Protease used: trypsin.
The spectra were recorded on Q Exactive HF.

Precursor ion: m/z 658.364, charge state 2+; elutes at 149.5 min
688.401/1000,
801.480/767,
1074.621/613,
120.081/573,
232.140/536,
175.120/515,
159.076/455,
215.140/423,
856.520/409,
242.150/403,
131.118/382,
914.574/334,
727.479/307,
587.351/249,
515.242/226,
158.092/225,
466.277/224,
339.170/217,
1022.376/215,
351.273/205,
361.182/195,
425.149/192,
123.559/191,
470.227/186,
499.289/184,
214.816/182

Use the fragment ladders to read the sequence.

Precursor m/z 658.364 at 2+ works out to 1314.713 Da neutral mass.

y series, reading in from the C-terminus, initial value water plus a proton (19.018):
y1 175.120: +156.102 = R
y2 232.140: +57.020 = G
y3 361.182: +129.042 = E
y5 587.351: +226.169 = maybe L/I + L/I
y6 688.401: +101.050 = T
y7 801.480: +113.079 = L/I
y8 914.574: +113.094 = L/I
Going from the last y ion to the whole peptide (MH+): 401.15 = an open gap

Starting from a proton (1.007), the b series reads from the N-terminus:
b2 159.076: +158.069 = a gap that fits A + S, or G + T (order open)
b? 515.242: +356.166 = an open gap

Between the cleavages of b 159.076 and y 914.574, by the precursor mass: 243.08 = a gap that fits D + Q, or E + N (order open)

These steps get as far as (158.069 Da)(243.08 Da)LLT(226.169 Da)EGR, leaving the gaps open. L stands for leucine or isoleucine, which have the same mass.

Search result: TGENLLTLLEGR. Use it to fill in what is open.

Gap 158.069 -> TG (158.069)
Gap 243.08 -> EN (243.086)
Gap 226.169 -> LL (226.168)
Its calculated mass is 1314.714 Da, and the precursor gives 1314.713.

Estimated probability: 99%
Ions assigned: 175.120 -> y1+, 232.140 -> y2+, 361.182 -> y3+, 587.351 -> y5+, 688.401 -> y6+, 801.480 -> y7+, 914.574 -> y8+, 159.076 -> b2+, 515.242 -> b5+, 158.092 -> y1-NH3+, 215.140 -> internal LT